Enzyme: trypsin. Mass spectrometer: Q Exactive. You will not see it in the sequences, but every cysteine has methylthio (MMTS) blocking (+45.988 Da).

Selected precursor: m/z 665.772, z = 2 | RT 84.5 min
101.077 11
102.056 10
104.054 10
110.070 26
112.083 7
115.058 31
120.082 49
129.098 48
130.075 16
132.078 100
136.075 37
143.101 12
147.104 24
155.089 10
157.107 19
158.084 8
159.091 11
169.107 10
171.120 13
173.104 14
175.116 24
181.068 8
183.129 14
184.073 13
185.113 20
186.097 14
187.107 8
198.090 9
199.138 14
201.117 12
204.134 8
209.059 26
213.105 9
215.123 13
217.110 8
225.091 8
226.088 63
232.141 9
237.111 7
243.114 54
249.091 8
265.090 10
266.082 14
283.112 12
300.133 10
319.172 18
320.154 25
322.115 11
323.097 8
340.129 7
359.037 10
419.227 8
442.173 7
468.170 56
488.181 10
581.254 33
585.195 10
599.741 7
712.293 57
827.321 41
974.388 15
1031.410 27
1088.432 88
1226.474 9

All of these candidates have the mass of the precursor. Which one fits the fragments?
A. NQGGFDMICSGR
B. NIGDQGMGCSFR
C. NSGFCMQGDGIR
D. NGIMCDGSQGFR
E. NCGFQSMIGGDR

A.

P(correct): 0.99
Identified fragments: 104.054 immonium M | 120.082 immonium F | 157.107 y1-H2O | 232.141 y2 | 300.133 b3 | 319.172 y3 | 340.129 b4-NH3 | 468.170 y4 | 581.254 y5 | 599.741 y11-H2O++ | 712.293 y6 | 827.321 y7 | 974.388 y8 | 1031.410 y9 | 1088.432 y10